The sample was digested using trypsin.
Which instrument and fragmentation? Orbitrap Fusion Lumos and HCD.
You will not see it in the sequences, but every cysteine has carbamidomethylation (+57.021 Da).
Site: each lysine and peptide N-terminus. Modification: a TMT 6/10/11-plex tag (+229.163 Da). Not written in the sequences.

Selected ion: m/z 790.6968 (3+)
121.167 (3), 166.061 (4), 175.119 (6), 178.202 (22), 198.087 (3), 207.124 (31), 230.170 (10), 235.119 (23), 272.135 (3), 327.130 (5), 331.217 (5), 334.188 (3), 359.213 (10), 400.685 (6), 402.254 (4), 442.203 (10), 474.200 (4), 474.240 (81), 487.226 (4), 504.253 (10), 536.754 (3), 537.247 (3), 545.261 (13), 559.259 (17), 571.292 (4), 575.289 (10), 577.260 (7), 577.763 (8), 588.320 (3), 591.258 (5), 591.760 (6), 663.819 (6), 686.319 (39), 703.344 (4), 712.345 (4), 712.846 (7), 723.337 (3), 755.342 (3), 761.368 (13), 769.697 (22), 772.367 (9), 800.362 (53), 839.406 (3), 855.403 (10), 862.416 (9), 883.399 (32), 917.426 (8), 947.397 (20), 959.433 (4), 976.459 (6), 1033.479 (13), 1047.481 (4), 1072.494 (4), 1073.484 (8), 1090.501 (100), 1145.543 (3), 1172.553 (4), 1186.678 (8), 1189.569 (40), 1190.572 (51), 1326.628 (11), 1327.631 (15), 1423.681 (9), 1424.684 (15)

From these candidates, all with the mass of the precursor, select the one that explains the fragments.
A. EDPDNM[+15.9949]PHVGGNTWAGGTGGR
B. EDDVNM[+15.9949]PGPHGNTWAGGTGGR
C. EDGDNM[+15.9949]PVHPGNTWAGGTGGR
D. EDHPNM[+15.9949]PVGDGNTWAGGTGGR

Best fit: A

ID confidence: 0.99
Fragment assignments:
m/z 175.119: y1
m/z 207.124: internal-PH-CO
m/z 230.170: cleaved tag
m/z 235.119: internal-PH
m/z 272.135: y3-NH3
m/z 327.130: internal-PDN
m/z 331.217: a1
m/z 334.188: internal-PHV
m/z 359.213: b1
m/z 474.240: b2
m/z 487.226: y6-NH3
m/z 504.253: y6
m/z 536.754: y12-H2O++
m/z 537.247: y12-NH3++
m/z 571.292: b3
m/z 575.289: y7
m/z 591.258: b8++
m/z 591.760: b8++ iso1
m/z 663.819: y14++
m/z 686.319: b4
m/z 703.344: y15-H2O++
m/z 712.345: y15++
m/z 761.368: y8
m/z 772.367: a5
m/z 800.362: b5
m/z 862.416: y9
m/z 883.399: b6-CH4SO
m/z 947.397: b6
m/z 959.433: y10-NH3
m/z 976.459: y10
m/z 1033.479: y11
m/z 1072.494: y12-H2O
m/z 1073.484: y12-NH3
m/z 1090.501: y12
m/z 1172.553: y13-NH3
m/z 1189.569: y13
m/z 1190.572: y13 iso1
m/z 1326.628: y14
m/z 1327.631: y14 iso1
m/z 1423.681: y15